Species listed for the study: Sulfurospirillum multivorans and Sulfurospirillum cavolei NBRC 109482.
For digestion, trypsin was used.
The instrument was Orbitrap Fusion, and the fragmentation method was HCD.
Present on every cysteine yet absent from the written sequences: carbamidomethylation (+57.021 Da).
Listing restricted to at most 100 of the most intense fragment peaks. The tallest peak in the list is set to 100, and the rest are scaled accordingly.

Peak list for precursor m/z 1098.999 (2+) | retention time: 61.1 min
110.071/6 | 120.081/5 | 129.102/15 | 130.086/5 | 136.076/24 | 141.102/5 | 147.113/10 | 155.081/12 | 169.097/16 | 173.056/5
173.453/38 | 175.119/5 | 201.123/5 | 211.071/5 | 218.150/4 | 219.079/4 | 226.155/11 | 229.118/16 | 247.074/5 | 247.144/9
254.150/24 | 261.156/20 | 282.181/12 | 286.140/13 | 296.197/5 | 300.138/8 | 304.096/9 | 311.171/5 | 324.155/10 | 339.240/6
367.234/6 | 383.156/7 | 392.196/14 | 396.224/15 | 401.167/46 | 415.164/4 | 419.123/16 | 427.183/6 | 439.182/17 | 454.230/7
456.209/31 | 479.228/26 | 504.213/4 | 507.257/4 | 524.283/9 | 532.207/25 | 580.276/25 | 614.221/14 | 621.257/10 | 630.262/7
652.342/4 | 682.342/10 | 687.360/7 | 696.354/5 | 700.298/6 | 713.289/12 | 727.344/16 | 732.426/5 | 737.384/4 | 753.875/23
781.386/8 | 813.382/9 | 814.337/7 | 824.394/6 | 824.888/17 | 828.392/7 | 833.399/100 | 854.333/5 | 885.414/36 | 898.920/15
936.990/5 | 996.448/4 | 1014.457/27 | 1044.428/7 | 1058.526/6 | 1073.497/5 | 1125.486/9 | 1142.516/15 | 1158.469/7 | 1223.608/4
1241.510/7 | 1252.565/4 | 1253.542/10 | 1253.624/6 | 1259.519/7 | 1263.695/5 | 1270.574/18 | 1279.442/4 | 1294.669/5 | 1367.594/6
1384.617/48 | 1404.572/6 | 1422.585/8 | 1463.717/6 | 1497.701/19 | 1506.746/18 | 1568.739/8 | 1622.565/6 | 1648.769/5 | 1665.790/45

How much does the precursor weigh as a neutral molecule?
Evaluating 2 × (m/z − 1.00728) gives 2195.983 Da.

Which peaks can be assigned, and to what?
y1 at 147.113; y2 at 261.156; y3 at 392.196; y4 at 479.228; y5 at 580.276; y6 at 727.344; y7 at 828.392; y8 at 885.414; y9 at 1014.457; y10 at 1142.516; y11 at 1270.574; y12 at 1384.617; y13 at 1497.701; y14 at 1568.739; y15 at 1665.790; y15^2+ at 833.399; y16^2+ at 898.920; b2 at 173.056; b3 at 286.140; b4 at 401.167; b5 at 532.207; b7 at 700.298; b8 at 813.382; y1-H2O at 129.102; y1-NH3 at 130.086; y9-H2O at 996.448; y10-NH3 at 1125.486; y11-H2O at 1252.565; y11-NH3 at 1253.542; y12-NH3 at 1367.594; y15-NH3 at 1648.769; y15-H2O^2+ at 824.394; y15-NH3^2+ at 824.888; b4-H2O at 383.156; a5 at 504.213; int PA-CO at 141.102; int PA at 169.097; int DL-CO at 201.123; int SM at 219.079; int DL at 229.118; int DM at 247.074; int PAL at 282.181; int MPA at 300.138; int PALN at 396.224; int DMPA at 415.164; int PALNQ at 524.283; int PALNQQ at 652.342; imm. F at 120.081

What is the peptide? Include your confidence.
GDLDMPALNQQEGTFTSMNK (99%)